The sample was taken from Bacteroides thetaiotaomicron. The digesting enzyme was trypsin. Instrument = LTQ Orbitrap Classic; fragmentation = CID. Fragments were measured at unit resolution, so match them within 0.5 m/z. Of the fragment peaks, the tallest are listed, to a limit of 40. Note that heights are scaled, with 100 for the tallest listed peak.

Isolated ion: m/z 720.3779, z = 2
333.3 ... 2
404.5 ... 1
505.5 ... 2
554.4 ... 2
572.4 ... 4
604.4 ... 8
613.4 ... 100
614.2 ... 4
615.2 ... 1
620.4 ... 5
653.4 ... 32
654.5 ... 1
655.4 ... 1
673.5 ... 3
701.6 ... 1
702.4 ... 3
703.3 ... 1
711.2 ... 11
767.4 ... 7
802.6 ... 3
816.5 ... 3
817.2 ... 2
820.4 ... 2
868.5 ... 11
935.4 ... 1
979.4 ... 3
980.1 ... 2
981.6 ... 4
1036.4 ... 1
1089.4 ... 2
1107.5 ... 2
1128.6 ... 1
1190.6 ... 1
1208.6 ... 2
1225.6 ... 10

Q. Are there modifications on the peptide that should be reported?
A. Modifications to report: none.

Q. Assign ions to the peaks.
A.
| m/z | ion |
|---|---|
| 333.3 | y3 |
| 620.4 | y6 |
| 767.4 | y7 |
| 868.5 | y8 |
| 981.6 | y9 |
| 1225.6 | y11 |
| 613.4 | y11(2+) |
| 572.4 | b5 |
| 673.5 | b6 |
| 820.4 | b7 |
| 1107.5 | b10 |
| 604.4 | y11-H2O(2+) |
| 802.6 | b7-H2O |
| 711.2 | precursor-H2O(2+) |

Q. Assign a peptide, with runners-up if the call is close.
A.
#1 TLPFITFDTATGR (0.99)

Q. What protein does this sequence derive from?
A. META domain-containing protein (K0H07_02625, A0AAW4YZL9), residues 53 to 65; it is shared, with other genes numbering 3.

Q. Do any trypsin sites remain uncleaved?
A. Missed sites: 0.

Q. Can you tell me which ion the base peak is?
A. The peak at m/z 613.4 is assigned to y11(2+), which represents the last 11 residues (PFITFDTATGR), charge 2+.

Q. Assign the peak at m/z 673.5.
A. The signal at m/z 673.5 is annotated b6: the first 6 residues (TLPFIT), charge 1+.